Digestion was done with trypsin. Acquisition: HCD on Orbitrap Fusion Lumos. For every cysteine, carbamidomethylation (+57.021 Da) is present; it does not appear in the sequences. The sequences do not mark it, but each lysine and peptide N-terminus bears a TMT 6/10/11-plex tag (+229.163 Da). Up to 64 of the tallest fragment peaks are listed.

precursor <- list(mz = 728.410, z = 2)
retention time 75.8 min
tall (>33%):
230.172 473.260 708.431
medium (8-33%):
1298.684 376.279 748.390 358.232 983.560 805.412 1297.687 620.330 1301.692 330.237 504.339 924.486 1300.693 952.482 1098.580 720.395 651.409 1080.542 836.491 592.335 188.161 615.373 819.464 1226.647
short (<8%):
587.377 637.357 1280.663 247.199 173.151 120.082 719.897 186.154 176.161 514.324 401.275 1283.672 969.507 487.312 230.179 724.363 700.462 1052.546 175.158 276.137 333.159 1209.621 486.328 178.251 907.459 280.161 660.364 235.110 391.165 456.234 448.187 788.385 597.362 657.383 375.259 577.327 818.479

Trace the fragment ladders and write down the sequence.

The precursor ion (m/z 728.410, charge 2+) has a neutral mass of 1454.805 Da.

The y ladder begins at 19.018 (water plus a proton) and is read from the C-terminus:
y1 376.279: +357.261 = K(+229.16)
y2 504.339: +128.060 = Q
y3 651.409: +147.070 = F
y4 708.431: +57.022 = G
y5 836.491: +128.060 = Q
y6 983.560: +147.069 = F
y7 1098.580: +115.020 = D
Gap between the last y ion and the whole peptide (MH+): 357.23 = Q with the terminal +229.16

We read the b series from the N-terminus, starting from a proton (1.007):
b1 358.232: +357.225 = Q with the terminal +229.16
b2 473.260: +115.028 = D
b3 620.330: +147.070 = F
b4 748.390: +128.060 = Q
b5 805.412: +57.022 = G
b6 952.482: +147.070 = F
b7 1080.542: +128.060 = Q
Mass difference, last b ion to MH+ minus H2O: 357.26 = K(+229.16)

Matched to QDFQGFQK, 1454.792 Da calc.

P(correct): 99%
Annotated peaks: 230.172 [whole tag], 473.260 [b2+], 708.431 [y4+], 376.279 [y1+], 748.390 [b4+], 358.232 [b1+], 983.560 [y6+], 805.412 [b5+], 620.330 [b3+], 330.237 [a1+], 504.339 [y2+], 924.486 [a6+], 952.482 [b6+], 1098.580 [y7+], 720.395 [a4+], 651.409 [y3+], 1080.542 [b7+], 836.491 [y5+], 592.335 [a3+], 819.464 [y5-NH3+], 120.082 [Imm-F], 719.897 [p-NH3++], 487.312 [y2-NH3+], 1052.546 [a7+], 276.137 [internal FQ], 333.159 [internal FQG], 486.328 [y2-H2O+], 391.165 [internal DFQ], 456.234 [b2-NH3+], 448.187 [internal DFQG], 788.385 [b5-NH3+]